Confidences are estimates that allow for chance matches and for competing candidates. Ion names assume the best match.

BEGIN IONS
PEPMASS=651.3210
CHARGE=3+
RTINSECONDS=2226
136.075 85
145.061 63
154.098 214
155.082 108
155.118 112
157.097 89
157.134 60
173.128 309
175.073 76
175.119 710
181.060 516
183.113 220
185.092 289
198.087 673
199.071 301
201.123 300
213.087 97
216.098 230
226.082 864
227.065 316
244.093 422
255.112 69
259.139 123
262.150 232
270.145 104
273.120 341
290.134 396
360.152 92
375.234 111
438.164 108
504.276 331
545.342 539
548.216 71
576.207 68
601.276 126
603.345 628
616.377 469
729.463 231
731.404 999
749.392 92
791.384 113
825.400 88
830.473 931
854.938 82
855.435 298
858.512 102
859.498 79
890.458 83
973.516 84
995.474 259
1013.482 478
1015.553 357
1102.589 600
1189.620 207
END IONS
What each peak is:
175.119	y1
545.342	y5
616.377	y6
729.463	y7
858.512	y8
854.938	y15++
244.093	b2
259.139	y2-NH3
226.082	b2-H2O
227.065	b2-NH3
438.164	b4-H2O
576.207	b5-NH3
216.098	a2
Sequences that fit: {"QDPDHETRDELAGVITR": "90%"}
Molecular formula: C80H130N26O31 | Monoisotopic mass: 1950.9395 Da | Explained intensity: 29% | Backbone bonds with an ion: 6 of 16

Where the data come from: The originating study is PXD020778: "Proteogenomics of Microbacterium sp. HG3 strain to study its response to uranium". Origin (species): Microbacterium sp. Sample details: strain: HG3. Protease used: trypsin. Spectrometer: Q Exactive HF.